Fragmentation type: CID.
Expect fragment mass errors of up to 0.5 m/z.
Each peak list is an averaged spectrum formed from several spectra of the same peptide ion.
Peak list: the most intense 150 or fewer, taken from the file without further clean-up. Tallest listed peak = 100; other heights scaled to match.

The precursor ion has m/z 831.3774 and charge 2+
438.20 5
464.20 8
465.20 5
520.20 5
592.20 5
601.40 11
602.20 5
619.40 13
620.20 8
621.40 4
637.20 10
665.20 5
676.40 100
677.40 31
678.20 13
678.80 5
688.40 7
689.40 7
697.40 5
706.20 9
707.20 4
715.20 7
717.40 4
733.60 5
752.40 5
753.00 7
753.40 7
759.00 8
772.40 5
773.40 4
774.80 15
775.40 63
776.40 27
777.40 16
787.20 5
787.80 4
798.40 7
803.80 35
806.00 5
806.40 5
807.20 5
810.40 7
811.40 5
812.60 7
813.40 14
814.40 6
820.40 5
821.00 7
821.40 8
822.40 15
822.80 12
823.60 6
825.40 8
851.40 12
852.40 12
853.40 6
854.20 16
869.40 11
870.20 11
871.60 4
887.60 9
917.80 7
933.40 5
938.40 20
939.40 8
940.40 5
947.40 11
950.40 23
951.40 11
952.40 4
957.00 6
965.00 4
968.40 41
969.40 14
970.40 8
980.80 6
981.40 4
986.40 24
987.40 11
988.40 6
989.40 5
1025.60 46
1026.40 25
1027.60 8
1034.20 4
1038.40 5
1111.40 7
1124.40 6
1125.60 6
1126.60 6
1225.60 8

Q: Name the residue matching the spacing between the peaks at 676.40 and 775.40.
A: The separation is 99.00, consistent with valine (V) at residue mass 99.07.

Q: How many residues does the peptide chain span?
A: Residues: 15.

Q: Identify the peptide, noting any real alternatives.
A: DGTYTVSYVPDMTGR (very strong)

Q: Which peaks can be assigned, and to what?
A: 464.20 y4; 520.20 b5-H2O; 619.40 b6-H2O; 637.20 b6; 676.40 y6; 677.40 y6 isotope; 706.20 b7-H2O; 707.20 b7-H2O isotope; 775.40 y7; 776.40 y7 isotope; 822.40 p-H2O++; 869.40 b8-H2O; 887.60 b8; 938.40 y8; 939.40 y8 isotope; 968.40 b9-H2O; 969.40 b9-H2O isotope; 986.40 b9; 987.40 b9 isotope; 1025.60 y9; 1026.40 y9 isotope; 1225.60 y11

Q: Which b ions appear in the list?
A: b6, b8 and b9.

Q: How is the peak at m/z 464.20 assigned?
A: m/z 464.20 is y4: the last 4 residues (MTGR), charge 1+.

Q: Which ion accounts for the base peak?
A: The peak at m/z 676.40 belongs to y6, i.e. the last 6 residues (PDMTGR), charge 1+.

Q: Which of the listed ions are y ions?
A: y4, y6, y7, y8, y9 and y11.